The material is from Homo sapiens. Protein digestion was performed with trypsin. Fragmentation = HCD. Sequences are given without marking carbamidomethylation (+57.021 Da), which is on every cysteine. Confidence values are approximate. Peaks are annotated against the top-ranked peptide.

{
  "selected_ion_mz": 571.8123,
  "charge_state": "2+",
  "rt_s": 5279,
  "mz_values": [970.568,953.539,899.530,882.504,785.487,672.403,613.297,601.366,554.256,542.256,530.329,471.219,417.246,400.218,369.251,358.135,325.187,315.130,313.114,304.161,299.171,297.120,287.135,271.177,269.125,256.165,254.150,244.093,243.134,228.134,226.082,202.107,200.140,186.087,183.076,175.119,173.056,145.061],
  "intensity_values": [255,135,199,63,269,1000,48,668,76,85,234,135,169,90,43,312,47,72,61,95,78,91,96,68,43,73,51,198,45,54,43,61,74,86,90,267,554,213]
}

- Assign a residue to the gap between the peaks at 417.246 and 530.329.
  gap=113.083; residue=leucine or isoleucine (L/I); residue mass=113.084

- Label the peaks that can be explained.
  {"a1": 145.061, "b1": 173.056, "y1": 175.119, "internal-AN": 186.087, "internal-NL-CO": 200.140, "b2-H2O": 226.082, "internal-NL": 228.134, "internal-IE": 243.134, "b2": 244.093, "internal-LAA": 256.165, "y2-NH3": 287.135, "internal-ANL": 299.171, "y2": 304.161, "b3": 358.135, "internal-LAAI": 369.251, "y3-NH3": 400.218, "y3": 417.246, "b4": 471.219, "y4": 530.329, "b5": 542.256, "y5": 601.366, "b6": 613.297, "y6": 672.403, "y7": 785.487, "y8-NH3": 882.504, "y8": 899.530, "y9-NH3": 953.539, "y9": 970.568}

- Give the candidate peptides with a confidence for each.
  (+43.01)-EANLAAIIER [0.99]